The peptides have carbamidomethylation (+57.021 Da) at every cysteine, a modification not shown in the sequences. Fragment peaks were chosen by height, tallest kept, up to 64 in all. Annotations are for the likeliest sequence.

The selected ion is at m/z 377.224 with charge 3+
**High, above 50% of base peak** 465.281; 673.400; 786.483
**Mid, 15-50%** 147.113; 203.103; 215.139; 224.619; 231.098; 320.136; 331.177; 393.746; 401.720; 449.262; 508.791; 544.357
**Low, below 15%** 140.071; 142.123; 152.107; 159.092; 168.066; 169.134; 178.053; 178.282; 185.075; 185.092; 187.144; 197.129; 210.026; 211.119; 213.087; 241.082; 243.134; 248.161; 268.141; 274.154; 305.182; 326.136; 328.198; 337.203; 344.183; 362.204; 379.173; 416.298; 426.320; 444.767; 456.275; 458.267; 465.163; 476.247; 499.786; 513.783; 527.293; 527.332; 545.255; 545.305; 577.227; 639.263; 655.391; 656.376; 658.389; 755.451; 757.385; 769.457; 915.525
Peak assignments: y1 +K (147.113); y3 +RI (416.298); y4 +Q (544.357); y5 +E (673.400); y5++ (337.203); y6 +L (786.483); y6++ (393.746); y7 +E (915.525); y7++ (458.267); y8++ +T (508.791); b2 +LT (215.139); b3 +E (344.183); y4-NH3 (527.332); y5-H2O (655.391); y5-NH3 (656.376); y5-H2O++ (328.198); y6-NH3 (769.457); y7-H2O++ (449.262); y8-H2O++ (499.786); b2-H2O (197.129); a2 (187.144); int. TE-CO (203.103); int. TE-H2O (213.087); int. TE (231.098); int. EL (243.134); int. LEQR (527.293)
Peptide call: LTELEQRIK
Estimated confidence: 99%
Theoretical neutral mass: 1128.6503 Da
Share of listed intensity explained: 52%
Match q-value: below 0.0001
Order not fixed by the main ion series: R7-I8

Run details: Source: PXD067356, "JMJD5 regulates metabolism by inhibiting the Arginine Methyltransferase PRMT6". Species in the dataset: Homo sapiens and Mus musculus. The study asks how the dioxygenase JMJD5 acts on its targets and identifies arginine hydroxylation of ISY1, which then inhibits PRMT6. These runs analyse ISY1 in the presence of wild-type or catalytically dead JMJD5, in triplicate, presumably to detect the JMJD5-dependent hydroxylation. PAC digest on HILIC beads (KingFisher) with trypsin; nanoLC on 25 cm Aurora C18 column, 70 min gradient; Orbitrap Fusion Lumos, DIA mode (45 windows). Sample details: genotype: JMJD5 wild type. The enzyme used for digestion was trypsin. Spectra were recorded on Orbitrap Fusion Lumos using HCD fragmentation.